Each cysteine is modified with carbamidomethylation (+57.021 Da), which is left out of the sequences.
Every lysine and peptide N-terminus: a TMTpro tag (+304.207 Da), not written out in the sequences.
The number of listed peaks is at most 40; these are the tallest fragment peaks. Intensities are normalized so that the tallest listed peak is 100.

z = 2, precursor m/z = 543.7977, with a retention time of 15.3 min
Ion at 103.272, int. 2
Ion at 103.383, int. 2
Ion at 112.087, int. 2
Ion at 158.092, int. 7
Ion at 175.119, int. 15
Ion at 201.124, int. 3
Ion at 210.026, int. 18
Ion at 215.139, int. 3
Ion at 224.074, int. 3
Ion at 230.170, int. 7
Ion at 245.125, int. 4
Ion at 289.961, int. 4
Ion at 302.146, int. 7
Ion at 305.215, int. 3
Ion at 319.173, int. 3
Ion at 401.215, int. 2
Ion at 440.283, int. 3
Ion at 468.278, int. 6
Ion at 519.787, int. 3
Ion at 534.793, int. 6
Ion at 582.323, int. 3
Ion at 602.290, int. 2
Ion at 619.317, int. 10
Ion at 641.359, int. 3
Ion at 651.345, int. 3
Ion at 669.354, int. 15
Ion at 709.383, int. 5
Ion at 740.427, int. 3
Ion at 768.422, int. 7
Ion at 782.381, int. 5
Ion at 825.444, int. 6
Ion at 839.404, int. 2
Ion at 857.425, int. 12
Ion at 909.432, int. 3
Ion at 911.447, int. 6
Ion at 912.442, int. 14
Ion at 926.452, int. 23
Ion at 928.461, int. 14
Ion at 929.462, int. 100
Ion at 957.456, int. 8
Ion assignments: 175.119 [y1 +R]; 319.173 [y3 +GS]; 619.317 [y7]; 468.278 [b1 +Y]; 582.323 [b3 +GG]; 669.354 [b4 +S]; 768.422 [b5 +V]; 825.444 [b6 +G]; 158.092 [y1-NH3]; 245.125 [y2-NH3]; 302.146 [y3-NH3]; 401.215 [y4-NH3]; 602.290 [y7-NH3]; 651.345 [b4-H2O]; 440.283 [a1]; 641.359 [a4]; 740.427 [a5]; 534.793 [precursor-H2O++]; 112.087 [imm(R-NH3)]; 305.215 [cleaved tag]
ID: YGGSVGSR (prob. 0.99)
Mods: only the fixed ones; Formula: C40[13C]7H76N12[15N]2O15; Calculated monoisotopic mass: 1085.5790 Da; Precursor mass error: +1.7 ppm; Explained intensity: 32%; Cleavages seen: 6 of 7; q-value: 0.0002; Protein match: UBX domain-containing protein 1 (Ubxn1, Q922Y1); Residues: 179-186; Organism: Mus musculus; Measured neutral mass: 1085.581 Da; Order taken from the database: none

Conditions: Sample species: Mus musculus. Proteolysis was carried out with trypsin. For these measurements the instrument was Orbitrap Fusion Lumos and fragmentation was done by HCD.